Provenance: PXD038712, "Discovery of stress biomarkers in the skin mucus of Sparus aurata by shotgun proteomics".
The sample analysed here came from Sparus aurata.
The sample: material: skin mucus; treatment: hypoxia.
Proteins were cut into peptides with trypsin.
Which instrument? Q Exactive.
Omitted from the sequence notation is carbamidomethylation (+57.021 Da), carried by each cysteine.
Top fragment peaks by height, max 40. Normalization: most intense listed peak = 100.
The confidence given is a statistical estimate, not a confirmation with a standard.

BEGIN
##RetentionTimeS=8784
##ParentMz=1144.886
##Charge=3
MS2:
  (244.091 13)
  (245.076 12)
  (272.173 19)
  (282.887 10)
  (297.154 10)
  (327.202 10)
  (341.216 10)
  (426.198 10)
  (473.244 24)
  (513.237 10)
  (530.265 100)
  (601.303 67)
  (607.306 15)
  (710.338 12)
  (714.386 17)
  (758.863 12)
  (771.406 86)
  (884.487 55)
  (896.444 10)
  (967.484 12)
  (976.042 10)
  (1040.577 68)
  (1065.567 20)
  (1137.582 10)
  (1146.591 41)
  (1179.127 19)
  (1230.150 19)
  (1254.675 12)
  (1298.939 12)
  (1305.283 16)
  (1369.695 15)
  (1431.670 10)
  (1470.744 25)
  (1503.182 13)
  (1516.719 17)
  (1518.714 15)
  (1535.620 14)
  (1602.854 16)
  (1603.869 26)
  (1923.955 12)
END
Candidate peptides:
#1 WIEDEAANGGYDVDISNITDDVGVLGIAGPNSR (0.90)
Calculated mass: 3431.6117 Da | Intensity explained: 59% | From protein: Dimethylglycine dehydrogenase, mitochondrial (DMGDH, A0A671VKX2) | Location: 611-643 | Measured neutral mass: 3431.636 Da
Peak assignments: 245.076: internal-ED, 272.173: a2+, 327.202: internal-GVLG, 473.244: y4+, 513.237: y5-NH3+, 530.265: y5+, 601.303: y6+, 714.386: y7+, 771.406: y8+, 884.487: y9+, 1040.577: y11+, 1254.675: y13+, 1369.695: y14+, 1470.744: y15+, 1535.620: b14+